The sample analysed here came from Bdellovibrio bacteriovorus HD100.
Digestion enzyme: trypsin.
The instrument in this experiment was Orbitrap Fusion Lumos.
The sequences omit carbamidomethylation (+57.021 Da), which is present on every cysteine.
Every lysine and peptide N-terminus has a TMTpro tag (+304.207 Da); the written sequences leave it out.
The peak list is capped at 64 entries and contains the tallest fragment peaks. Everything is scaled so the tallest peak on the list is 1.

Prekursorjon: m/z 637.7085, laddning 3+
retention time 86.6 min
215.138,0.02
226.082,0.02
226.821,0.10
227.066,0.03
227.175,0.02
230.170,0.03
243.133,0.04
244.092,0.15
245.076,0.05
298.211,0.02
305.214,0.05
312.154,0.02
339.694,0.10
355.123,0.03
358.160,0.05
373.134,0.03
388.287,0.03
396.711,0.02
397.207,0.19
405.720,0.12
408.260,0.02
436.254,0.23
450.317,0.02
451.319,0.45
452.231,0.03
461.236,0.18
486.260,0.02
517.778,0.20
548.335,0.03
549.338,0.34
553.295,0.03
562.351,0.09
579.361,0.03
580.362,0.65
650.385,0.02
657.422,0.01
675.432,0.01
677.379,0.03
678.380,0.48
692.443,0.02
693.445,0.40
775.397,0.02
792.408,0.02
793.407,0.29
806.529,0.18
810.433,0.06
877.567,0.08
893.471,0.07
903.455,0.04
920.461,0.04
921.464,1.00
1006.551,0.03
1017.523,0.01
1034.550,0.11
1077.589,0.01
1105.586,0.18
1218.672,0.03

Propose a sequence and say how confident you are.
MLEDQLALLEK
Match probability: 90%
Other contenders: MLEDQLAILEK (10%)

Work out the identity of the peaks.
y1 451.319
y2 580.362
y3 693.445
y4 806.529
y5 877.567
b1 436.254
b2 549.338
b3 678.380
b4 793.407
b5 921.464
b6 1034.550
b7 1105.586
b8 1218.672
y2-H2O 562.351
y3-H2O 675.432
b4-H2O 775.397
b5-H2O 903.455
b6-NH3 1017.523
a1 408.260
a3 650.385
a5 893.471
a6 1006.551
a7 1077.589
LE-CO internal 215.138
ED-H2O internal 227.066
LL internal 227.175
LE internal 243.133
DQ internal 244.092
ED internal 245.076
LAL internal 298.211
EDQ-H2O internal 355.123
LED internal 358.160
EDQ internal 373.134
whole tag 305.214

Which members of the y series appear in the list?
y1, y2, y3, y4 and y5.

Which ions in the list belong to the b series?
b1, b2, b3, b4, b5, b6, b7 and b8.